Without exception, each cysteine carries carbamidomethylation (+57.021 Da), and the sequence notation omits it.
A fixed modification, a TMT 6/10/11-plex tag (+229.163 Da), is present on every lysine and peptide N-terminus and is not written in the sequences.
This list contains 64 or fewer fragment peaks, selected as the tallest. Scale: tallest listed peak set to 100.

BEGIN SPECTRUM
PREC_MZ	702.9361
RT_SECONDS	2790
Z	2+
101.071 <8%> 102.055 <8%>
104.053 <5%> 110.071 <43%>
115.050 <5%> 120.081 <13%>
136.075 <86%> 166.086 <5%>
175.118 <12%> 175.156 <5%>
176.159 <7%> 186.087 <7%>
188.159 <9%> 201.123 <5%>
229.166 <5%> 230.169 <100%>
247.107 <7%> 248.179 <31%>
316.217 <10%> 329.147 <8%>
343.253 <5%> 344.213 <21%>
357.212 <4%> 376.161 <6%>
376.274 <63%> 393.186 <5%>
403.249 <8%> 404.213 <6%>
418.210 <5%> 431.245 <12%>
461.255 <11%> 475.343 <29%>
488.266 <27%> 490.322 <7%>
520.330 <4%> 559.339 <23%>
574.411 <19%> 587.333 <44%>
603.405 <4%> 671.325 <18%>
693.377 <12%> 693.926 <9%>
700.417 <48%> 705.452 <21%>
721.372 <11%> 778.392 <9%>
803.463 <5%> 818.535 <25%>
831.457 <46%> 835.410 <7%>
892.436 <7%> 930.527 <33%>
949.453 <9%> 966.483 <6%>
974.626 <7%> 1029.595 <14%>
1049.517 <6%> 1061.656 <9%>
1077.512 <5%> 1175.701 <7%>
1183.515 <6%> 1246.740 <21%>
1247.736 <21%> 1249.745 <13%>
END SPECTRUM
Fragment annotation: 376.274 -> y1; 475.343 -> y2; 574.411 -> y3; 705.452 -> y4; 818.535 -> y5; 974.626 -> y7; 1061.656 -> y8; 344.213 -> b1; 431.245 -> b2; 488.266 -> b3; 587.333 -> b4; 700.417 -> b5; 831.457 -> b6; 930.527 -> b7; 1029.595 -> b8; 316.217 -> a1; 403.249 -> a2; 559.339 -> a4; 803.463 -> a6; 693.926 -> parent-H2O²⁺; 357.212 -> int SGVL; 104.053 -> M immonium; 230.169 -> whole tag
Peptide call: NSGVLMVVK, 0.99
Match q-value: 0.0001
Source protein: COX assembly mitochondrial protein homolog (CMC1, Q7Z7K0)
Protein's organism: Homo sapiens

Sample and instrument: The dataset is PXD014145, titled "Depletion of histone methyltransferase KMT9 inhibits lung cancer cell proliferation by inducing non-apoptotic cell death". In terms of species, the sample is from Homo sapiens. Sample conditions: strain: A549; material: cells; time: 3 days after transfection; medium: DMEM with 10% fetal calf serum; mixed conditions: siControl and siKMT9alpha knock-down, 4 replicates each. The sample was digested using trypsin. Instrument = Q Exactive; fragmentation = HCD.